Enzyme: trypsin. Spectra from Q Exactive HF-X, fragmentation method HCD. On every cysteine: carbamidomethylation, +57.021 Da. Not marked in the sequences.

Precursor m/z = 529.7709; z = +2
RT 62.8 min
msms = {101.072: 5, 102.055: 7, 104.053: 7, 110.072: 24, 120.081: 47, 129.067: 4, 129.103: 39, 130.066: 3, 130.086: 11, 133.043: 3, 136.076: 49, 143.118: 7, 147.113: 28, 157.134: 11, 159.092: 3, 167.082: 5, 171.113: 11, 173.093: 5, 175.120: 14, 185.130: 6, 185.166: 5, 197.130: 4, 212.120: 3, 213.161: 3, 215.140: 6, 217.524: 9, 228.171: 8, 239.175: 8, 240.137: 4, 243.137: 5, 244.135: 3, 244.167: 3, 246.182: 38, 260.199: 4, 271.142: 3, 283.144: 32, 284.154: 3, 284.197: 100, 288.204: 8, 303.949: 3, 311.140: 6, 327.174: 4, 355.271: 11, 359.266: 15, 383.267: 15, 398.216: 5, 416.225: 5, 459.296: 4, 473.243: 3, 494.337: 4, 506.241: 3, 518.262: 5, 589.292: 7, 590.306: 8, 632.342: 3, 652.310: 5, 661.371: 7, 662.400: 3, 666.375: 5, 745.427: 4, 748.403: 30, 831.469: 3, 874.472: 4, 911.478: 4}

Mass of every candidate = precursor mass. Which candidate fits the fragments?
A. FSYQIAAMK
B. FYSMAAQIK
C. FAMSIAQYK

(B)
Matched b and y ions: 3 for A, 7 for B and 2 for C.

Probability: 0.99
Peak assignments: 136.076 = immonium Y | 120.081 = immonium F | 129.103 = y1-H2O | 283.144 = a2 | 748.403 = y7 | 147.113 = y1 | 130.086 = y1-NH3 | 104.053 = immonium M | 661.371 = y6 | 311.140 = b2 | 101.072 = immonium Q | 911.478 = y8 | 260.199 = y2 | 459.296 = y4 | 271.142 = int. AAQ